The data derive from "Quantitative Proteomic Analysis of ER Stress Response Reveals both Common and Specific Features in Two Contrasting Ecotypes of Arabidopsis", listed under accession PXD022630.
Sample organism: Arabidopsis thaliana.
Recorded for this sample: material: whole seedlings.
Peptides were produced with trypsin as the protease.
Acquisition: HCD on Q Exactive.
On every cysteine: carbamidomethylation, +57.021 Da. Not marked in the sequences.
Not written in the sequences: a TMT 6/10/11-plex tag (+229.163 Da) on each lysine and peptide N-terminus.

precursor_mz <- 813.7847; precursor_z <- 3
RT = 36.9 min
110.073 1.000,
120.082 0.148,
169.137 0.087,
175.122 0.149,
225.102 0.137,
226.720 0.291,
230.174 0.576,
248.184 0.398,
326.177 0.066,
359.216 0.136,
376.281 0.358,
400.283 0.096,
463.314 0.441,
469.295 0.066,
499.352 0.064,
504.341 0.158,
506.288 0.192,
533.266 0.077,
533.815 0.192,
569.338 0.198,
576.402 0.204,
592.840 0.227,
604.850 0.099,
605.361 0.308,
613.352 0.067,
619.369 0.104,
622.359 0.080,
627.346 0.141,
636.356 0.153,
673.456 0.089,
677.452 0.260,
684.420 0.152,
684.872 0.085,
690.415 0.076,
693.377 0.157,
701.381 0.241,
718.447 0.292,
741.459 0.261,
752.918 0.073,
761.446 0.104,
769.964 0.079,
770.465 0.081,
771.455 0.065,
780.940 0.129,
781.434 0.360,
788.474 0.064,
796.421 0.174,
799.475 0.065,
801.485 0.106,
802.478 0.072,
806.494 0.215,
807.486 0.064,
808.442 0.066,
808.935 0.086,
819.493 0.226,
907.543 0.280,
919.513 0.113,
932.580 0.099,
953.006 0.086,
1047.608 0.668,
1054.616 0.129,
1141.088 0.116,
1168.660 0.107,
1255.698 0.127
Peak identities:
immonium H: 110.073
immonium F: 120.082
HS internal: 225.102
whole tag: 230.174
b_1: 359.216
y_1: 376.281
y_2: 463.314
b_2: 506.288
y_3: 576.402
b_8^2+: 592.840
b_3: 605.361
b_9-H2O^2+: 627.346
b_9^2+: 636.356
y_4: 677.452
b_10^2+: 693.377
b_4: 718.447
b_5-H2O: 801.485
b_5-H2O isotope: 802.478
y_5: 806.494
y_5 isotope: 807.486
b_5: 819.493
y_6: 907.543
b_6: 932.580
b_7: 1047.608
y_7: 1054.616
y_8: 1168.660
y_9: 1255.698
Suggested sequence: EFVLTLDHSNFTETISK
Est. probability: 0.99
Modified residues: only the fixed ones | Elemental formula: C105[13C]8H177N23[15N]2O34 | Precursor error: +9.2 ppm | Bonds covered: 16 of 16 | Residues whose order the peaks leave open: none